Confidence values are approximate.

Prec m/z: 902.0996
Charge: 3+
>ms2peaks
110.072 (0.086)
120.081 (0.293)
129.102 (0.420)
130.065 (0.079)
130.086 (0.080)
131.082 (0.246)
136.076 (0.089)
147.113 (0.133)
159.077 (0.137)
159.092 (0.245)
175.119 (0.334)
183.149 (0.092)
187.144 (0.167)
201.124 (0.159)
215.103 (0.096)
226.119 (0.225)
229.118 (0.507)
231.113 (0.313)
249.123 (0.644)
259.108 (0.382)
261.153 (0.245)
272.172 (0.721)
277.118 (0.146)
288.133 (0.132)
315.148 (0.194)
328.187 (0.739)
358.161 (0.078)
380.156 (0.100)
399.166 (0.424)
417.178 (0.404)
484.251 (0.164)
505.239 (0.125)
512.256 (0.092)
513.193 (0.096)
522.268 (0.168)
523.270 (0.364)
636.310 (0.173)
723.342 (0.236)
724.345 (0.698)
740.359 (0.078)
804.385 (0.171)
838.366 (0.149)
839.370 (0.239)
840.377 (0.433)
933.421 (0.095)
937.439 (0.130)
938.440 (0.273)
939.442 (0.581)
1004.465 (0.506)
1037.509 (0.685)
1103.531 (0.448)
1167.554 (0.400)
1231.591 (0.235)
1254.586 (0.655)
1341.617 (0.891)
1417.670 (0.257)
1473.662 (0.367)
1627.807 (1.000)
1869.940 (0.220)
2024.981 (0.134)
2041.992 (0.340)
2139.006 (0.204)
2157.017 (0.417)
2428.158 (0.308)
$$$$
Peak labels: 147.113 (y1), 261.153 (y2), 131.082 (y2^2), 804.385 (y6), 933.421 (y7), 1004.465 (y8), 1103.531 (y9), 1231.591 (y10), 1417.670 (y11), 1627.807 (y13), 1869.940 (y15), 2041.992 (y17), 2157.017 (y18), 2428.158 (y21), 277.118 (b2), 129.102 (y1-H2O), 130.086 (y1-NH3), 2024.981 (y17-NH3), 2139.006 (y18-H2O), 259.108 (b2-H2O), 417.178 (b4-H2O), 249.123 (a2), 120.081 (imm(F)), 159.092 (imm(W))
Interpretation: EFGTIDGDNKPIWQVAEEREENK [very strong]
Modifications: none
Monoisotopic mass: 2703.2776 Da
Mass error: -0.2 ppm
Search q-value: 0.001
Residues the ladder does not order: E1-F2, G3-I5, G7-D8, N9-K10, P11-I12, E18-E21

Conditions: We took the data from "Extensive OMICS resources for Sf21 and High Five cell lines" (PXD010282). The study covers Spodoptera frugiperda and Trichoplusia ni. The sample: strain: Sf21; material: cells; extract: tryptic peptides, high pH reversed-phase prefractionated; method: MaxQuant Andromeda peak list, HCD FTMS. Proteins were proteolysed with trypsin. Fragments with a clear isotope pattern were recalculated as singly charged ions.